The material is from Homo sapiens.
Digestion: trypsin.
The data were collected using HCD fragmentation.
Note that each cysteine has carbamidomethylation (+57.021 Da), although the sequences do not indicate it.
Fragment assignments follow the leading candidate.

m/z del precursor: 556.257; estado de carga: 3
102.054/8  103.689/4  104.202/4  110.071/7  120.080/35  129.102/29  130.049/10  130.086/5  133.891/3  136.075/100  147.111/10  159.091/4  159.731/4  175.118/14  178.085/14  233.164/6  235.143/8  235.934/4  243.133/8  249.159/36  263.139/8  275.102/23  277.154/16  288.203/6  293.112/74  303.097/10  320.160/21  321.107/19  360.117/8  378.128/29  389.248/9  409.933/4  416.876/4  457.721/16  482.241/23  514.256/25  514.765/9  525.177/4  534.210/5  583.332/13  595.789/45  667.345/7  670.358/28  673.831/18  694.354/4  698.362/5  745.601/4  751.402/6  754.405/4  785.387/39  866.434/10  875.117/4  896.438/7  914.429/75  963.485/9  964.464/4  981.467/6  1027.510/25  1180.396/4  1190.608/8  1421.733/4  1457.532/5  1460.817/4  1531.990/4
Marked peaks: 175.118 is y1+, 288.203 is y2+, 389.248 is y3+, 583.332 is y5+, 670.358 is y6+, 785.387 is y7+, 914.429 is y8+, 457.721 is y8++, 1027.510 is y9+, 514.256 is y9++, 595.789 is y10++, 673.831 is y12++, 321.107 is b2+, 378.128 is b3+, 303.097 is b2-H2O+, 360.117 is b3-H2O+, 130.049 is a1+, 293.112 is a2+, 235.143 is internal-VY-CO, 243.133 is internal-LE, 249.159 is internal-YL-CO, 263.139 is internal-VY, 277.154 is internal-YL, 320.160 is internal-YGV, 102.054 is E immonium, 110.071 is H immonium, 136.075 is Y immonium
Candidate sequences:
1. [+42.0106]-DYGVYLEDSGHTLR - 99%
Modifications: acetylation on the N-terminus
Formula: C73H107N19O26
From protein: Peroxiredoxin-4 (PRDX4, Q13162)
Location: 187-200
Species: Homo sapiens
Precursor neutral mass: 1665.749 Da
Stretches of unproven order: D1-Y2, G10-H11